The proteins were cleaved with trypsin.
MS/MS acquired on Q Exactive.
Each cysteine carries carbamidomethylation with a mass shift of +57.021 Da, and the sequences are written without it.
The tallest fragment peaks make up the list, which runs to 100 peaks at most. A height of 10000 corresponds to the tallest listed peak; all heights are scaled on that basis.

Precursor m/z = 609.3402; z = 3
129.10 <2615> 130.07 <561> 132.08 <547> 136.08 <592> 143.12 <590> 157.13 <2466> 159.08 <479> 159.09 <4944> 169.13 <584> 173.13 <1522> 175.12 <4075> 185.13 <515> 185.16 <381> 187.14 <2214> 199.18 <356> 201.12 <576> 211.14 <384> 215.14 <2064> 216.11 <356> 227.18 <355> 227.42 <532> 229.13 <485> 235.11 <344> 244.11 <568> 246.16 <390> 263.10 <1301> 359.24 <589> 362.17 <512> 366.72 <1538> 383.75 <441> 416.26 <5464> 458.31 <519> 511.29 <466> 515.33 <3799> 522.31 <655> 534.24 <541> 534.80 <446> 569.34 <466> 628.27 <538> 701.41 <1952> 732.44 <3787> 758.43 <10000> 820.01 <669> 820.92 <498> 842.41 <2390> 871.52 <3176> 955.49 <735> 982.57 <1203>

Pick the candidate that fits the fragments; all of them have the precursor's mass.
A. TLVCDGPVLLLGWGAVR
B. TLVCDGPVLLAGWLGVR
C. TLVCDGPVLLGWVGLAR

C, that is, TLVCDGPVLLGWVGLAR. Count the b and y ions that match: 6 for A, 6 for B and 11 for C.

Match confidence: confident
Annotation:
int LA-CO	157.13
imm. W	159.09
y1	175.12
int LA	185.13
a2	187.14
int LL-CO	199.18
b2	215.14
int GW-CO	216.11
int LL	227.18
y2-NH3	229.13
int GW	244.11
y2	246.16
y3	359.24
y4	416.26
y5	515.33
b6-H2O	628.27
y6	701.41
y7	758.43
b8	842.41
y8	871.52
b9	955.49